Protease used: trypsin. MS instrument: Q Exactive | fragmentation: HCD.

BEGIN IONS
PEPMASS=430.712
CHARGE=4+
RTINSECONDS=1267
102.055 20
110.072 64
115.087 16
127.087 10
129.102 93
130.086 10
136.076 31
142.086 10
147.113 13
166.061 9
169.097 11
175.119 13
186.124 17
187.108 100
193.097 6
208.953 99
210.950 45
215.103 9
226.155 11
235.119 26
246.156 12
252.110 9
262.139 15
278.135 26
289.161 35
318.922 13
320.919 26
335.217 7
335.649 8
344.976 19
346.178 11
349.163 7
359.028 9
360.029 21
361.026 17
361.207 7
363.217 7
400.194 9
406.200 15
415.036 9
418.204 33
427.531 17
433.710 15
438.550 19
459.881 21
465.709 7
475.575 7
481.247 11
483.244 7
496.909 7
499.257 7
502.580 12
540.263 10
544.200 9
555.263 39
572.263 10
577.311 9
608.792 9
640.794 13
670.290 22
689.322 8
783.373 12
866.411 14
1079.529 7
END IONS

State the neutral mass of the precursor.
Taking the proton mass 1.00728 off the m/z and then multiplying by 4 gives 1718.819 Da.

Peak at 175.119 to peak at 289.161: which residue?
The match is asparagine (N): gap 114.042, residue mass 114.043.

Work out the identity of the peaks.
y1 at 175.119, y2 at 289.161, y3 at 418.204, y4 at 555.263, y4^2 at 278.135, y5 at 670.290, y5^2 at 335.649, y6 at 783.373, y7^2 at 465.709, y9^2 at 572.263, y10^2 at 640.794, y10^3 at 427.531, y11^2 at 689.322, y11^3 at 459.881, y12^3 at 502.580, b2 at 215.103, b5 at 577.311, b6^2 at 346.178, y3-H2O at 400.194, y7-CH4SO at 866.411, y7-CH4SO^2 at 433.710, y9-CH4SO at 1079.529, y9-CH4SO^2 at 540.263, y10-CH4SO^2 at 608.792, a2 at 187.108, internal-PHN at 349.163, imm. E at 102.055, imm. H at 110.072

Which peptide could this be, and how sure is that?
DVKPHNVM(+15.99)IDHENR [99%]

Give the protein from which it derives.
Casein kinase II subunit alpha (CkIIalpha, P08181), residues 154 to 167.

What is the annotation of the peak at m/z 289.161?
m/z 289.161 is y2: the last 2 residues (NR), charge 1+.

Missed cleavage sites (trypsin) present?
No missed cleavages.